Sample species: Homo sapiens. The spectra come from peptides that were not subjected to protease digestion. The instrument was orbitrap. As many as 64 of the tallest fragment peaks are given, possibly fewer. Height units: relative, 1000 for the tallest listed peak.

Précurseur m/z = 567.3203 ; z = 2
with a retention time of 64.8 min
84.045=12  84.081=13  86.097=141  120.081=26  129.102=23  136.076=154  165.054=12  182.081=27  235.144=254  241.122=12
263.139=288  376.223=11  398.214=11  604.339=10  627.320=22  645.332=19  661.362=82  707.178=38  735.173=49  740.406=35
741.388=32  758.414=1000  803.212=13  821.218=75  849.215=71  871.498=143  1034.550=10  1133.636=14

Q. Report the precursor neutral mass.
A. 1132.626 Da, which is the difference m/z − 1.00728 multiplied by 2.

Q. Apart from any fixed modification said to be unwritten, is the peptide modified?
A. No modifications to list.

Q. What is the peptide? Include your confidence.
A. VYLPGSRQTL (secure)

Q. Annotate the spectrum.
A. 604.339 = y5, 661.362 = y6, 758.414 = y7, 871.498 = y8, 263.139 = b2, 376.223 = b3, 740.406 = y7-H2O, 741.388 = y7-NH3, 235.144 = a2, 1133.636 = precursor, 398.214 = int PGSR, 627.320 = int PGSRQT, 84.045 = imm Q-NH3, 86.097 = imm L/I, 136.076 = imm Y

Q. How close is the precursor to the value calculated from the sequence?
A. With a calculated m/z of 567.3193, the error comes to +1.8 ppm.